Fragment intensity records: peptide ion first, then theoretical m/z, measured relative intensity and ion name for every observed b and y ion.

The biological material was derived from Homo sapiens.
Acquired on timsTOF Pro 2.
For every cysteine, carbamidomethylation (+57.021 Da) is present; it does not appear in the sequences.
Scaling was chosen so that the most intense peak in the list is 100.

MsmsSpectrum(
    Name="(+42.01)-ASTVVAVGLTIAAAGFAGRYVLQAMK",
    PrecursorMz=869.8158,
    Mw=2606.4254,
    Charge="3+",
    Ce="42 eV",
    peaks=[(401.203, 59, "b4"), (477.249, 55, "y4"), (500.271, 47, "b5"), (571.309, 90, "b6"), (670.377, 21, "b7"), (941.024, 71, "y18^2+"), (941.530, 85, "b10"), (969.535, 73, "y19^2+"), (1054.588, 100, "y21^2+"), (1054.614, 91, "b11"), (1104.122, 72, "y22^2+"), (1666.910, 53, "y16")]
)

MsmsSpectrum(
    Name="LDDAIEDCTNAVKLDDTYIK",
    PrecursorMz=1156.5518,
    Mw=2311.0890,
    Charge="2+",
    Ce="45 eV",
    peaks=[(415.182, 97, "b4"), (524.308, 100, "y4"), (657.309, 96, "b6"), (754.362, 84, "y6"), (867.446, 88, "y7"), (995.541, 55, "y8"), (1033.414, 96, "b9"), (1147.457, 14, "b10")]
)

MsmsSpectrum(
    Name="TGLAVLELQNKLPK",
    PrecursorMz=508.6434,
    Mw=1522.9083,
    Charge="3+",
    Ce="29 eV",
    peaks=[(343.198, 57, "b4"), (357.250, 89, "y3"), (442.266, 54, "b5"), (541.832, 100, "y9^2+"), (555.350, 50, "b6"), (584.340, 78, "b11^2+"), (591.366, 95, "y10^2+"), (599.388, 43, "y5"), (626.885, 95, "y11^2+"), (683.427, 46, "y12^2+"), (711.938, 75, "y13^2+"), (727.446, 28, "y6"), (840.530, 55, "y7"), (969.573, 64, "y8"), (1082.657, 77, "y9"), (1181.725, 32, "y10"), (1280.757, 46, "b12")]
)

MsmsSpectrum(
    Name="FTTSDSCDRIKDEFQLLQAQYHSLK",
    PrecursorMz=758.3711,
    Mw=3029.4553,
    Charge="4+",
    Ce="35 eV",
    peaks=[(249.123, 55, "b2"), (260.197, 77, "y2"), (324.179, 45, "y5^2+"), (347.229, 21, "y3"), (423.727, 66, "y7^2+"), (484.288, 57, "y4"), (544.298, 59, "y9^2+"), (552.230, 40, "b5"), (600.840, 30, "y10^2+"), (647.351, 46, "y5"), (713.817, 59, "b12^2+"), (775.410, 12, "y6"), (778.338, 38, "b13^2+"), (802.925, 21, "y13^2+"), (846.447, 75, "y7"), (860.439, 42, "y14^2+"), (915.902, 34, "b15^2+"), (972.444, 48, "b16^2+"), (974.505, 100, "y8"), (1087.589, 45, "y9"), (1093.015, 57, "b18^2+"), (1192.563, 47, "b20^2+"), (1200.674, 25, "y10"), (1240.124, 34, "y20^2+"), (1328.732, 35, "y11")]
)

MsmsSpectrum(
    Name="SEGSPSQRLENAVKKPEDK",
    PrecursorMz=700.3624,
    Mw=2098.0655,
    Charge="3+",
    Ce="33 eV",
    peaks=[(262.140, 42, "y2"), (274.103, 33, "b3"), (361.135, 42, "b4"), (457.769, 49, "y8^2+"), (488.235, 43, "y4"), (536.257, 44, "b10^2+"), (579.312, 65, "y10^2+"), (593.278, 45, "b11^2+"), (616.330, 47, "y5"), (628.797, 62, "b12^2+"), (744.425, 72, "y6"), (806.426, 56, "b15^2+"), (821.450, 59, "y14^2+"), (843.493, 42, "y7"), (869.976, 100, "y15^2+"), (913.492, 43, "y16^2+"), (919.474, 75, "b17^2+"), (942.003, 71, "y17^2+"), (942.464, 15, "b9"), (976.987, 35, "b18^2+"), (1028.573, 42, "y9"), (1071.506, 32, "b10"), (1355.655, 41, "b13")]
)

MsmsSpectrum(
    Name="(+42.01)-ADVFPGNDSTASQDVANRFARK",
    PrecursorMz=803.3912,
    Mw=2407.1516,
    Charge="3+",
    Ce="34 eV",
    peaks=[(328.150, 100, "b3"), (475.219, 77, "b4"), (481.288, 75, "y8^2+"), (572.271, 41, "b5"), (775.905, 75, "y14^2+"), (890.440, 48, "y16^2+"), (918.951, 13, "y17^2+"), (961.569, 38, "y8"), (967.477, 68, "y18^2+"), (1041.012, 66, "y19^2+"), (1090.546, 45, "y20^2+"), (1131.530, 34, "b21^2+"), (1148.059, 34, "y21^2+")]
)

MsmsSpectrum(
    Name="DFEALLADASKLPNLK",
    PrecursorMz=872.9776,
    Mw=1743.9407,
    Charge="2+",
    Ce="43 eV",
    peaks=[(263.103, 46, "b2"), (392.145, 76, "b3"), (463.182, 100, "b4"), (471.293, 76, "y4"), (576.266, 52, "b5"), (584.377, 73, "y5"), (689.350, 45, "b6"), (712.472, 71, "y6"), (799.504, 56, "y7"), (870.541, 31, "y8"), (946.452, 33, "b9"), (985.568, 65, "y9"), (1033.484, 53, "b10"), (1056.605, 49, "y10"), (1161.579, 54, "b11"), (1169.689, 33, "y11"), (1274.663, 48, "b12"), (1282.773, 35, "y12"), (1353.810, 42, "y13"), (1482.853, 14, "y14"), (1485.758, 7, "b14")]
)